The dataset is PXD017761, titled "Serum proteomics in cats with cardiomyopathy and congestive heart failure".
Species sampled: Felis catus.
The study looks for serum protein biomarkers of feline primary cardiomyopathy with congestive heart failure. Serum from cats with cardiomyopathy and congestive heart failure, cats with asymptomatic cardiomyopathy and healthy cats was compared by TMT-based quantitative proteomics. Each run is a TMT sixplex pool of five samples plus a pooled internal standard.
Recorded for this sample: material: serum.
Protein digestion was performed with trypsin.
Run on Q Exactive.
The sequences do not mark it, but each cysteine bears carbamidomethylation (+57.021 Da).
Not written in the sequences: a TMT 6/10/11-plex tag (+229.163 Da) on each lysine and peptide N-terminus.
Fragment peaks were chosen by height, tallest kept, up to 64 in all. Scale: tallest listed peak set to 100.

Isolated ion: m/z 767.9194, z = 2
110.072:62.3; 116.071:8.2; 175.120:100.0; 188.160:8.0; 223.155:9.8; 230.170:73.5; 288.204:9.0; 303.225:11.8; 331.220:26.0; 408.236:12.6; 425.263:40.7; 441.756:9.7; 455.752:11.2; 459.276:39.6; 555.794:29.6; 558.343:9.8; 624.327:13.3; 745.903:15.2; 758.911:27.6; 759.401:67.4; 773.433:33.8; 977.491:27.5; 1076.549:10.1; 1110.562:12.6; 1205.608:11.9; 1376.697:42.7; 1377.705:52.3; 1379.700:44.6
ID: TQVNTHAEHLR, probability 0.99
Calculated mass: 1533.8215 Da | Mass error: +1.8 ppm | Share of listed intensity explained: 75% | Bond coverage: 8 of 10 | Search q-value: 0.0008 | Taxon: Felis catus | Observed mass: 1533.824 Da | Stretches of unproven order: N4-T5, A7-E8
Annotated peaks:
- immonium H, 110.072
- y1, 175.120
- cleaved tag, 230.170
- y2, 288.204
- a1, 303.225
- b1, 331.220
- y3-NH3, 408.236
- y3, 425.263
- b6 2+, 455.752
- b2, 459.276
- b8 2+, 555.794
- b3, 558.343
- b9 2+, 624.327
- parent-H2O 2+, 758.911
- parent-NH3 2+, 759.401
- b5, 773.433
- y8, 977.491
- y9, 1076.549
- b8, 1110.562